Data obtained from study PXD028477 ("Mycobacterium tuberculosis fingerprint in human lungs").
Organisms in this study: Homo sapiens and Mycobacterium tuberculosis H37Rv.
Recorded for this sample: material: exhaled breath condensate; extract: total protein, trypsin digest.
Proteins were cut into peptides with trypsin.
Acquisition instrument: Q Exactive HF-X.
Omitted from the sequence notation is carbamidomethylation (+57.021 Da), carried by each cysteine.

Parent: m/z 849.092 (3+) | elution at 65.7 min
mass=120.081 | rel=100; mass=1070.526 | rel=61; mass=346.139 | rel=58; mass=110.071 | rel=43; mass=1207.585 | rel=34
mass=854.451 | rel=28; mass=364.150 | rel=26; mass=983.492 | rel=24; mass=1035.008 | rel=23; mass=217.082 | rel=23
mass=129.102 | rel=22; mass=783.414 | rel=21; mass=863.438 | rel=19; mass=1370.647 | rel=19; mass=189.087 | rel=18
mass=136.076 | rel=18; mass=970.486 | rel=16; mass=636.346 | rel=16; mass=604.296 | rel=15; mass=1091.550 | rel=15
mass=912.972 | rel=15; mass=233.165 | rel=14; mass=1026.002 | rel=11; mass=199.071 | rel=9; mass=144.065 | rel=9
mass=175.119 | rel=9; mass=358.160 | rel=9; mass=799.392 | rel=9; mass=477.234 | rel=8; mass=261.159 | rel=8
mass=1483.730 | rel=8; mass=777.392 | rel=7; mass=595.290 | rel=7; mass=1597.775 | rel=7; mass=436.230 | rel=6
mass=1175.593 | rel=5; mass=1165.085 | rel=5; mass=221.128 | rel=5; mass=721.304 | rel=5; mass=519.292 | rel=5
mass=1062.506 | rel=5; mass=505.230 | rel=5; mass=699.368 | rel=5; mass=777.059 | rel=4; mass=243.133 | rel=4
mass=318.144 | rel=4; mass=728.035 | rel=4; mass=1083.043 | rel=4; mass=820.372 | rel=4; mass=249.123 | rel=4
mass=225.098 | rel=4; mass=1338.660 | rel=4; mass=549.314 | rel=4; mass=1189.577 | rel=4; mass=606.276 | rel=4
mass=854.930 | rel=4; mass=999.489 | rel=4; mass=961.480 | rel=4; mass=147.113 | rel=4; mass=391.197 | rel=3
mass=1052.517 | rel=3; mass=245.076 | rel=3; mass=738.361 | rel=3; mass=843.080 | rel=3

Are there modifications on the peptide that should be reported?
No, there is none to report.

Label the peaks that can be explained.
| m/z | ion |
|---|---|
| 175.119 | y(1) |
| 436.230 | y(3) |
| 549.314 | y(4) |
| 636.346 | y(5) |
| 783.414 | y(6) |
| 854.451 | y(7) |
| 983.492 | y(8) |
| 1070.526 | y(9) |
| 1207.585 | y(10) |
| 604.296 | y(10)^2+ |
| 1370.647 | y(11) |
| 1483.730 | y(12) |
| 1597.775 | y(13) |
| 799.392 | y(13)^2+ |
| 863.438 | y(14)^2+ |
| 912.972 | y(15)^2+ |
| 970.486 | y(16)^2+ |
| 1035.008 | y(17)^2+ |
| 1091.550 | y(18)^2+ |
| 728.035 | y(18)^3+ |
| 1165.085 | y(19)^2+ |
| 777.059 | y(19)^3+ |
| 217.082 | b(2) |
| 364.150 | b(3) |
| 477.234 | b(4) |
| 606.276 | b(5) |
| 721.304 | b(6) |
| 820.372 | b(7) |
| 1062.506 | b(9) |
| 1175.593 | b(10) |
| 1338.660 | b(11) |
| 738.361 | b(12)^2+ |
| 1052.517 | y(9)-H2O |
| 1189.577 | y(10)-H2O |
| 595.290 | y(10)-H2O^2+ |
| 854.930 | y(14)-NH3^2+ |
| 961.480 | y(16)-H2O^2+ |
| 1026.002 | y(17)-H2O^2+ |
| 1083.043 | y(18)-NH3^2+ |
| 199.071 | b(2)-H2O |
| 346.139 | b(3)-H2O |
| 189.087 | a(2) |
| 843.080 | parent-H2O^3+ |
| 221.128 | internal TF-CO |
| 225.098 | internal HS |
| 233.165 | internal FL-CO |
| 243.133 | internal LE |
| 245.076 | internal ED |
| 249.123 | internal TF |
| 261.159 | internal FL |
| 358.160 | internal LED |
| 391.197 | internal NLY |
| 505.230 | internal FLED |
| 519.292 | internal KNLY |
| 110.071 | imm(H) |
| 120.081 | imm(F) |
| 136.076 | imm(Y) |
| 777.392 | y(19)^3+ 13C |

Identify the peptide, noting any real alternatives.
DTFLEDVKNLYHSEAFSINFR
Estimated probability: 0.90
Alternatives: none found